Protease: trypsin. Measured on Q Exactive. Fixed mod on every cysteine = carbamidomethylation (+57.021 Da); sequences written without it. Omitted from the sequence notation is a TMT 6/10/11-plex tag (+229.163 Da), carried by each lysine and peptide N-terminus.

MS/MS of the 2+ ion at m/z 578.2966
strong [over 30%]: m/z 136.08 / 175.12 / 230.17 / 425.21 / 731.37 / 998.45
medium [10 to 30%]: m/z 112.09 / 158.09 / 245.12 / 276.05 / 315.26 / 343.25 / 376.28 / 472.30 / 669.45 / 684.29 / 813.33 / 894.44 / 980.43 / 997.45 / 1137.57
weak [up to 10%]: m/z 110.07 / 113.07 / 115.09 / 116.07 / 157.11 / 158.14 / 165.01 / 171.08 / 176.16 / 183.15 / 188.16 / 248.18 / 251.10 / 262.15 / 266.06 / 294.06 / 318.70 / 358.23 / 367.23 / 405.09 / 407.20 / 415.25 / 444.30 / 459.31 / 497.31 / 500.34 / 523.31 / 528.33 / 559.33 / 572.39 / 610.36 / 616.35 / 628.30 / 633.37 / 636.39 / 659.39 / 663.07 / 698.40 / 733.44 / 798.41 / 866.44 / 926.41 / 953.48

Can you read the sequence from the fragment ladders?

The precursor is at m/z 578.2966, its charge is 2+, and its neutral mass is 1154.579 Da.

Here is the y series, read from the C-terminus and starting from water plus a proton (19.018):
y1 175.12: +156.10 = R
y2 262.15: +87.03 = S
y3 425.21: +163.06 = Y
y? 684.29: +259.08 = a gap that could be C(+57.02) + V, or M + Q
y? 813.33: +129.04 = E
From the final y ion to the whole peptide (MH+): 342.26 = L/I with the terminal +229.16

From a start of one proton (1.007), the b ions read from the N-terminal end:
b1 343.25: +342.24 = L/I with the terminal +229.16
b2 472.30: +129.05 = E
b3 559.33: +87.03 = S
b4 616.35: +57.02 = G
b5 731.37: +115.02 = D
b6 894.44: +163.07 = Y
Mass difference, last b ion to MH+ minus H2O: 243.14 = a gap that could be R + S

Peptide matched to the spectrum: LESGDYSR, computed mass 1154.577 Da. The mass differences alone cannot distinguish L from I.

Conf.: 99%
Fragment matches: 175.12 [y1], 262.15 [y2], 425.21 [y3], 684.29 [y6], 813.33 [y7], 343.25 [b1], 472.30 [b2], 559.33 [b3], 616.35 [b4], 731.37 [b5], 894.44 [b6], 157.11 [y1-H2O], 158.09 [y1-NH3], 245.12 [y2-NH3], 407.20 [y3-H2O], 315.26 [a1], 444.30 [a2], 866.44 [a6], 251.10 [internal YS], 112.09 [imm. R-NH3], 136.08 [imm. Y], 230.17 [intact tag]